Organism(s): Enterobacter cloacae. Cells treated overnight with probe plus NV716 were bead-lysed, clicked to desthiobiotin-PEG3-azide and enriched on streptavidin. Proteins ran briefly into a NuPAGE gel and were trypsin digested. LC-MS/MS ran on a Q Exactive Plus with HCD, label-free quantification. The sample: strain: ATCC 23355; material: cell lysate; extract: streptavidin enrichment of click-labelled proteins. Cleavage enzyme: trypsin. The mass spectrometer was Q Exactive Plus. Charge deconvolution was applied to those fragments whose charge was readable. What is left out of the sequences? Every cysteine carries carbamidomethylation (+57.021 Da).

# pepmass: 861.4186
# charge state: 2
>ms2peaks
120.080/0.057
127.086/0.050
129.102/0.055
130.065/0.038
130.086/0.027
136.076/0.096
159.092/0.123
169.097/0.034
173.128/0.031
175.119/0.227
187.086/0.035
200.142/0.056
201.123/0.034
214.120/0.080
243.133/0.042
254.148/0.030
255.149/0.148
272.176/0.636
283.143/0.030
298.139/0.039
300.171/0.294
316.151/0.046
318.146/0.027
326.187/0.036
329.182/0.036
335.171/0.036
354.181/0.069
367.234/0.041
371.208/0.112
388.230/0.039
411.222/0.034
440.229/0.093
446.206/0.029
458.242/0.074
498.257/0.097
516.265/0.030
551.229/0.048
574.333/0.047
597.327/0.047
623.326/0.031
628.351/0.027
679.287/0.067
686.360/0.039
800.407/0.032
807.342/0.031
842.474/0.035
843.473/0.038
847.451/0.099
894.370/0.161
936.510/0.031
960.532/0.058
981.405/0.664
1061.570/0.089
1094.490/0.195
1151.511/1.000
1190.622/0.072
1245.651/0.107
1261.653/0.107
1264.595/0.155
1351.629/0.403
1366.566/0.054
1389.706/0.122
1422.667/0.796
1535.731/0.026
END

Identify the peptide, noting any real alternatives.
WIASLGISSQQSCER (almost certain)

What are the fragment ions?
y1 = 175.119; y4 = 551.229; y5 = 679.287; y6 = 807.342; y7 = 894.370; y8 = 981.405; y9 = 1094.490; y10 = 1151.511; y11 = 1264.595; y12 = 1351.629; y13 = 1422.667; b2 = 300.171; b3 = 371.208; b4 = 458.242; b6 = 628.351; b4-H2O = 440.229; a2 = 272.176; internal SL-CO = 173.128; internal SL = 201.123; internal ASLG = 329.182; imm(W) = 159.092

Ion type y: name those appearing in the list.
y1, y4, y5, y6, y7, y8, y9, y10, y11, y12 and y13.

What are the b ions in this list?
b2, b3, b4 and b6.

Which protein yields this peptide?
GTP pyrophosphokinase (TUM16652_19980, A0ABD0BTE5), residues 20 to 34 (other genes whose proteins hold it: 6).